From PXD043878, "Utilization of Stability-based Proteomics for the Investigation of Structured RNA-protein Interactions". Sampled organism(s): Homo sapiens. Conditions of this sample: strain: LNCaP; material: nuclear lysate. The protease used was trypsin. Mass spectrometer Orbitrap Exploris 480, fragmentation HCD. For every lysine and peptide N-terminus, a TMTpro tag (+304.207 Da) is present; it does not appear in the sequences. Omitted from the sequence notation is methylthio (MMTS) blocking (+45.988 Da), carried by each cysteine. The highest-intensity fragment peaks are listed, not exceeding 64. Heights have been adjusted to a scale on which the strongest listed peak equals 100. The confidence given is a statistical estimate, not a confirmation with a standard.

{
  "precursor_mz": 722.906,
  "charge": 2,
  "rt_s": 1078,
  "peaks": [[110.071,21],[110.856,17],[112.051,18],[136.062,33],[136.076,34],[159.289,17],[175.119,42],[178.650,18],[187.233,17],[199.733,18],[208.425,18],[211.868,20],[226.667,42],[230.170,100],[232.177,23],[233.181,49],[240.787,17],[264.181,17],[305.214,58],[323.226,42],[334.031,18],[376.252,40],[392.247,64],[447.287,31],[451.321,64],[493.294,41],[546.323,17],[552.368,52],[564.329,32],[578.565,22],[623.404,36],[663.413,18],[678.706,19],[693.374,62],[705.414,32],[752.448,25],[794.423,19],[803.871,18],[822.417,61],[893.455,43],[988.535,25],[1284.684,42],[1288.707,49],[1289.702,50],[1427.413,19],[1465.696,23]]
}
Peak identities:
m/z 305.214: intact tag
m/z 392.247: b1
m/z 451.321: y1
m/z 493.294: b2
m/z 546.323: b3-H2O
m/z 552.368: y2
m/z 564.329: b3
m/z 623.404: y3
m/z 693.374: b4
m/z 752.448: y4
m/z 794.423: a5
m/z 822.417: b5
m/z 893.455: b6
Ranked matches:
1. STAEEATK [99%]
Mods: only the fixed ones | Backbone bonds with an ion: 7 of 7 | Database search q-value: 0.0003 | Protein match: Scaffold attachment factor B1 (SAFB, Q15424) | Taxon: Homo sapiens | Measured neutral mass: 1443.797 Da